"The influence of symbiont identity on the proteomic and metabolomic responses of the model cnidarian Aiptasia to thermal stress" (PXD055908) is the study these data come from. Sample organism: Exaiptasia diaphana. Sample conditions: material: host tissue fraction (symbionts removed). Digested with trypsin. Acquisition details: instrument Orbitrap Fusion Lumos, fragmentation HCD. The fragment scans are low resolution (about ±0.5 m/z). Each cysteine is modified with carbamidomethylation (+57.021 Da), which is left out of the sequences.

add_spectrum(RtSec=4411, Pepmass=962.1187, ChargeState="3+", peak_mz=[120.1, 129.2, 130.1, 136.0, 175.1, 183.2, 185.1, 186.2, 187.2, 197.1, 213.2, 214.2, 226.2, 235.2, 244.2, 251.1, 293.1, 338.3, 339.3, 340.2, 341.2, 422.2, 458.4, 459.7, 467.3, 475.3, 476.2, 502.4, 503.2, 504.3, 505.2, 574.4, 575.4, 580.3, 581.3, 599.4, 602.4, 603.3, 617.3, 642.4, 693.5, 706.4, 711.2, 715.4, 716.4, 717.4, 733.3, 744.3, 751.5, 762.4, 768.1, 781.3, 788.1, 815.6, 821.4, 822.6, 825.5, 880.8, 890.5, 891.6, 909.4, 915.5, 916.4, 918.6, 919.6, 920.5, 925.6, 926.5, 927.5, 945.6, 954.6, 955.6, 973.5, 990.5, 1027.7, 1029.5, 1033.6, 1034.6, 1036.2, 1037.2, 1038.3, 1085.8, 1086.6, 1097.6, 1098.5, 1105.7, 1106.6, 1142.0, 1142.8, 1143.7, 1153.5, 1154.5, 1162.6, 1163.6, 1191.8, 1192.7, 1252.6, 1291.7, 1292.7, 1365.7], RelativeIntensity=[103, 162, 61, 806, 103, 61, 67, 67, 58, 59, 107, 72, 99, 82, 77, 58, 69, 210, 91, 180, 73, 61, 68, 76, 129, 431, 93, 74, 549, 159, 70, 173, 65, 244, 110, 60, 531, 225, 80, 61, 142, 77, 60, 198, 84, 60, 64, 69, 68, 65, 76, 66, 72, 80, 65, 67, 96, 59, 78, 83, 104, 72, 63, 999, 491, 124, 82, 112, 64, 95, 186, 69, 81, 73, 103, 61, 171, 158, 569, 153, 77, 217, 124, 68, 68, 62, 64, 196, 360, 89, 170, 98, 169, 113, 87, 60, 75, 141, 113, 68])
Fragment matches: 136.0 [imm(Y)], 175.1 [y1], 197.1 [a2], 338.3 [y2], 340.2 [b3], 467.3 [y3], 475.3 [a4], 503.2 [b4], 504.3 [b4 isotope], 580.3 [y4], 581.3 [y4 isotope], 602.4 [b5], 603.3 [b5 isotope], 693.5 [y5], 715.4 [b6], 716.4 [b6 isotope], 768.1 [y12(2+)], 821.4 [y6], 825.5 [y13(2+)], 918.6 [y7], 919.6 [y7 isotope], 926.5 [b15(2+)], 945.6 [y15-18(2+)], 954.6 [y15(2+)], 1033.6 [y8], 1036.2 [y16(2+)], 1085.8 [y17(2+)], 1106.6 [b9], 1142.0 [y18(2+)], 1153.5 [b19(2+)], 1162.6 [y9], 1163.6 [y9 isotope], 1191.8 [y19(2+)], 1291.7 [y10], 1292.7 [y10 isotope]
Ranked matches:
#1 (-17.03)-QIDYVLVYEEDDKEEDPQILEYR: 99%
Matched intensity: 60%; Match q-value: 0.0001; Organism: Exaiptasia diaphana; Measured neutral mass: 2883.334 Da